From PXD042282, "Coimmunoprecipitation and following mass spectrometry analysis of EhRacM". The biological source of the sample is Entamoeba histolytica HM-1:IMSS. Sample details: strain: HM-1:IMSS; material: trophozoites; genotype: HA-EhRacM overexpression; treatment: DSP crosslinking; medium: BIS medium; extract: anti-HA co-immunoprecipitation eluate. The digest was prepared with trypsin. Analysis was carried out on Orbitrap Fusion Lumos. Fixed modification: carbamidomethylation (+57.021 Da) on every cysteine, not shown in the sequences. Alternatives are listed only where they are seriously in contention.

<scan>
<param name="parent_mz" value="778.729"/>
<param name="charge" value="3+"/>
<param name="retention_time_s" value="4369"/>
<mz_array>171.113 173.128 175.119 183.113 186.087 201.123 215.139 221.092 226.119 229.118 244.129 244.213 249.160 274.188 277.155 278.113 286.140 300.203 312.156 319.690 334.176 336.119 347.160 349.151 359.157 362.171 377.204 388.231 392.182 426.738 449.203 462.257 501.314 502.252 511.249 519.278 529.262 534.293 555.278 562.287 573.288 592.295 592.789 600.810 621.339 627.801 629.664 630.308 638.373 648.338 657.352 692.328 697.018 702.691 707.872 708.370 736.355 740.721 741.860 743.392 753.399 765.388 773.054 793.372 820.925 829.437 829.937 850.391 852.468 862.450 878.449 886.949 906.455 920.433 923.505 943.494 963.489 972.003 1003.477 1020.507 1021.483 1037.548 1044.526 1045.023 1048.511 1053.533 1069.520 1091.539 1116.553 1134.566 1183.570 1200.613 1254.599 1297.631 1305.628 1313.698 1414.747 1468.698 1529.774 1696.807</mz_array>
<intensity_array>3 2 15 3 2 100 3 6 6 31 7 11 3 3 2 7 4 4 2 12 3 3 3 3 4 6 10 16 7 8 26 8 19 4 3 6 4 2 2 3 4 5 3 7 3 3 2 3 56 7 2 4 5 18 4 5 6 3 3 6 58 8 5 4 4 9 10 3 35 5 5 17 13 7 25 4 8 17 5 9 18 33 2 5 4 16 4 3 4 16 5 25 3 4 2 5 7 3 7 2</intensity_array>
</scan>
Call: DIYGIDKDTLYNAVDHINVR (secure, 99%)
PTMs: none | Elemental formula: C103H160N28O34 | Theoretical neutral mass: 2333.1652 Da | Backbone bonds with an ion: 18 of 19 | Order not fixed by the main ion series: D1-I2
Fragment ions:
m/z 201.123: a2
m/z 753.399: y6
m/z 638.373: y5
m/z 852.468: y7
m/z 1037.548: y9
m/z 229.118: b2
m/z 449.203: b4
m/z 1200.613: y10
m/z 923.505: y8
m/z 501.314: y4
m/z 702.691: y18^3+
m/z 1021.483: b9
m/z 972.003: y17^2+
m/z 886.949: y15^2+
m/z 388.231: y3
m/z 1053.533: y18^2+
m/z 1134.566: b10
m/z 175.119: y1
m/z 319.690: y5^2+
m/z 829.937: y14^2+ M+1
m/z 377.204: y6^2+
m/z 829.437: y14^2+
m/z 963.489: y17-17^2+
m/z 462.257: y8^2+
m/z 765.388: y13^2+
m/z 426.738: y7^2+
m/z 600.810: y10^2+
m/z 1529.774: y13
m/z 648.338: y17^3+
m/z 1414.747: y12
m/z 920.433: b8
m/z 278.113: internal-YN
m/z 392.182: b3
m/z 244.129: internal-DK
m/z 519.278: y9^2+
m/z 221.092: internal-YG
m/z 1313.698: y11
m/z 1003.477: b9-18
m/z 708.370: y12^2+ M+1
m/z 1045.023: y18-17^2+
m/z 773.054: parent-17^3+
m/z 592.295: y10-17^2+
m/z 943.494: y16^2+
m/z 707.872: y12^2+
m/z 1116.553: b10-18
m/z 820.925: y14-17^2+
m/z 1297.631: b11
m/z 359.157: internal-DKD
m/z 286.140: internal-GID
m/z 741.860: b13^2+
m/z 334.176: internal-IYG
m/z 249.160: internal-IY-28
m/z 171.113: internal-GI
m/z 274.188: y2
m/z 511.249: b9^2+
m/z 562.287: b5
m/z 215.139: internal-TL
m/z 349.151: internal-YNA
m/z 534.293: a5
m/z 1044.526: y18-18^2+
m/z 657.352: y11^2+
m/z 186.087: internal-NA
m/z 1696.807: b15
m/z 277.155: internal-IY